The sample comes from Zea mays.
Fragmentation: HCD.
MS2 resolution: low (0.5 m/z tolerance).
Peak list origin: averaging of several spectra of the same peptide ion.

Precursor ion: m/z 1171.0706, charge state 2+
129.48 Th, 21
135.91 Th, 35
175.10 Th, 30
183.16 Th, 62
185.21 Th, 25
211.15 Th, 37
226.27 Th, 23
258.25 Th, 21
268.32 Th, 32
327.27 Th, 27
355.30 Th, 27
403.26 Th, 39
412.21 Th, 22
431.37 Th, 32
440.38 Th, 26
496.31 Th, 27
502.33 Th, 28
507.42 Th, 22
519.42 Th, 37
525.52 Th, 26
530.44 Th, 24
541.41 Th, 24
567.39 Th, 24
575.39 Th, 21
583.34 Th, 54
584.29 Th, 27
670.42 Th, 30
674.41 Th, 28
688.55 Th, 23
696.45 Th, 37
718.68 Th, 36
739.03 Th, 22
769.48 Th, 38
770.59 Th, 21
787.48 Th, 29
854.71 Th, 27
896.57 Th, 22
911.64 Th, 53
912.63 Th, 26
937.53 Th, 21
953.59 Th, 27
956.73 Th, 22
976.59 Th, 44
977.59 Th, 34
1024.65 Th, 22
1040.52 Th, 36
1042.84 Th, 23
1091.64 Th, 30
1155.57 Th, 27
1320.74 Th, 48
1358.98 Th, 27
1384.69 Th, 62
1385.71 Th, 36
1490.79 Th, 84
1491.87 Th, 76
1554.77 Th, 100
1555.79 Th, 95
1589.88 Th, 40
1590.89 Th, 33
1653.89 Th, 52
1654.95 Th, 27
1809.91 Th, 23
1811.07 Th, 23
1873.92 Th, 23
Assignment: LGSPIGYVGLNDDSGSILSSM(+15.99)SR
Match probability: 0.99
Formula: C98H161N27O37S | Monoisotopic mass: 2340.1267 Da
Annotated peaks: 175.10 (y1), 258.25 (b3), 327.27 (a4), 355.30 (b4), 440.38 (a5), 496.31 (y4), 507.42 (b6-H2O), 525.52 (b6), 583.34 (y5), 584.29 (y5 isotope), 670.42 (b7-H2O), 688.55 (b7), 696.45 (y6), 769.48 (b8-H2O), 770.59 (b8-H2O isotope), 787.48 (b8), 896.57 (y8), 937.53 (y18++), 953.59 (y9), 1040.52 (y10), 1042.84 (y20++), 1155.57 (y11), 1384.69 (y13), 1385.71 (y13 isotope), 1554.77 (y15), 1555.79 (y15 isotope), 1653.89 (y16), 1654.95 (y16 isotope), 1873.92 (y18)